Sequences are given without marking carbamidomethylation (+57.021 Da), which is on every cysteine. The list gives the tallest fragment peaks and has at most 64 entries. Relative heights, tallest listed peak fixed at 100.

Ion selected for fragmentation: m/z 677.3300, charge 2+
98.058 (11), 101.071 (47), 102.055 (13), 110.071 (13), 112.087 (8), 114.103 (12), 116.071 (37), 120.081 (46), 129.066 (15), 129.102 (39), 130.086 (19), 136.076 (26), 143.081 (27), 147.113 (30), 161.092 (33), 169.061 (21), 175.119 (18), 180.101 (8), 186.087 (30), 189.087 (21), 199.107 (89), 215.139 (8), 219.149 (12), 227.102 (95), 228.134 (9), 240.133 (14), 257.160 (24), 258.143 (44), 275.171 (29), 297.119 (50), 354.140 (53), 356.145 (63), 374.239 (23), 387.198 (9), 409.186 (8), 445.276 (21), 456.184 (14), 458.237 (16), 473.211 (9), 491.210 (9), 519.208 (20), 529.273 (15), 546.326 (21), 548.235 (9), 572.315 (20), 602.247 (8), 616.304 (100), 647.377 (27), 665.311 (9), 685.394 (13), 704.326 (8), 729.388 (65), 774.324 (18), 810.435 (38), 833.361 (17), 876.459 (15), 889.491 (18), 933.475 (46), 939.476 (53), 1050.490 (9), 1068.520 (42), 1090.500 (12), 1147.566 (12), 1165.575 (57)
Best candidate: STPEEYTTAVQK [99%]
Modified residues: none; Calculated mass: 1352.6460 Da; Error: -0.4 ppm; Intensity explained: 41%; Backbone bonds with an ion: 10 of 11; Source protein: Putative gelsolin (A0A3Q0KUI2); Residues: 101-112; Species: Schistosoma mansoni; Neutral mass: 1352.645 Da
Fragment matches: 147.113 is y1, 275.171 is y2, 374.239 is y3, 445.276 is y4, 546.326 is y5, 647.377 is y6, 810.435 is y7, 939.476 is y8, 1068.520 is y9, 1165.575 is y10, 189.087 is b2, 129.102 is y1-H2O, 130.086 is y1-NH3, 257.160 is y2-H2O, 1147.566 is y10-H2O, 161.092 is a2, 258.143 is a3, 356.145 is internal-PEE, 519.208 is internal-PEEY, 101.071 is imm. Q, 102.055 is imm. E, 136.076 is imm. Y

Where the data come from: The sample was sourced from Schistosoma mansoni. Enzymatic digestion was performed using trypsin.